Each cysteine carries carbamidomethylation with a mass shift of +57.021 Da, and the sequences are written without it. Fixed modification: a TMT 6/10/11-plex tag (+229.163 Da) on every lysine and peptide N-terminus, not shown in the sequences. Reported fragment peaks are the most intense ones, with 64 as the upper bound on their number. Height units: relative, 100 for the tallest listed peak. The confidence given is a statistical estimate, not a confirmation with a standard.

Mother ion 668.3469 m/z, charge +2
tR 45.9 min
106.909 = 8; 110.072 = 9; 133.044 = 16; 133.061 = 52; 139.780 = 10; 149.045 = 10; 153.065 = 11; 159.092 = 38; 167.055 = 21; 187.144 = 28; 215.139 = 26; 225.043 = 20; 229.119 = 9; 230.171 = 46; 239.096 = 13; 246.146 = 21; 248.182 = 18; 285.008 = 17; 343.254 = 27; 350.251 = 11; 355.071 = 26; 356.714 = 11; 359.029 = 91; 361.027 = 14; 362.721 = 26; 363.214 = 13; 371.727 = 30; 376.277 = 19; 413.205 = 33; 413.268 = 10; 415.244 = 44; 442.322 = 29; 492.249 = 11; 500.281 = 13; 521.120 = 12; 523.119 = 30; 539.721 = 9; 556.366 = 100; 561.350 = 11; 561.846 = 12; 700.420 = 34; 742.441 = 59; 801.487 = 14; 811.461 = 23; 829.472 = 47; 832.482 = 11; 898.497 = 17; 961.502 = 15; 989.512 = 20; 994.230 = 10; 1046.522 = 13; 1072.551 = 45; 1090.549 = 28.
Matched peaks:
mz,ion
133.06,y1+
246.15,y2+
343.25,b1+
442.32,b2+
556.37,b3+
742.44,b4+
829.47,b5+
989.51,b6+
1090.55,b7+
229.12,y2-NH3+
811.46,b5-H2O+
1072.55,b7-H2O+
801.49,a5+
133.04,immonium C(cam)
159.09,immonium W
230.17,cleaved tag
What it could be:
1. LVNWSCTLN: firm, 99%
Chemical formula: C56[13C]4H95N14[15N]O17S | Calculated monoisotopic mass: 1334.6856 Da | Precursor mass error: -4.7 ppm | Cleavages seen: 8 of 8 | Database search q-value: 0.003 | Protein match: Valine--tRNA ligase (Vars1, Q9Z1Q9) | Protein positions: 473-481 | Termini: one end was not made by the enzyme | Order taken from the database: none

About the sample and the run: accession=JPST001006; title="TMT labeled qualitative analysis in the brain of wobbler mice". The biological source of the sample is Mus musculus. The sample: material: brain; tmt mix: wobbler and wild type; fraction: 5. Protein digestion was performed with trypsin. The peptides were measured on Q Exactive.